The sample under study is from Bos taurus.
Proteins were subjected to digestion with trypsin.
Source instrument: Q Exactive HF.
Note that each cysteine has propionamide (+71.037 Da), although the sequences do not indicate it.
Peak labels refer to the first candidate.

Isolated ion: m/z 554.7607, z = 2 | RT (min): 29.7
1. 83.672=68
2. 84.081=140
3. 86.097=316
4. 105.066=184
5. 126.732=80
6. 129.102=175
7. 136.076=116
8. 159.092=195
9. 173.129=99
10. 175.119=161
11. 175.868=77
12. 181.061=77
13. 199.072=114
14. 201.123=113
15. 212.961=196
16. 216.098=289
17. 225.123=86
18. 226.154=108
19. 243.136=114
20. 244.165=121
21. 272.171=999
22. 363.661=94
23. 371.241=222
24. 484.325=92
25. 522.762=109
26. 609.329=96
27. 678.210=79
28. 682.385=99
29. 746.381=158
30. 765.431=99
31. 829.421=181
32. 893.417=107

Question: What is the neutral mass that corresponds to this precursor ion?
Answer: That works out to 1107.507 Da: (m/z − 1.00728) × 2.

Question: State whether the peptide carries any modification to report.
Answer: Yes, as follows: oxidation on M3 and oxidation on M5.

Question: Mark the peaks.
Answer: y1 +R = 175.119, y2 +P = 272.171, y3 +V = 371.241, y4 +L = 484.325, y6 +DM[Oxidation] = 746.381, y7 +M[Oxidation] = 893.417, b2 +SQ = 216.098, y6-64 = 682.385, y7-64 = 829.421, b2-17 = 199.072, precursor-64(2+) = 522.762, imm L/I = 86.097

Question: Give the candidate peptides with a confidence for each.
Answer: SQM[Oxidation]DM[Oxidation]LVPR 0.99

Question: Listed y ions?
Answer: y1, y2, y3, y4, y6 and y7.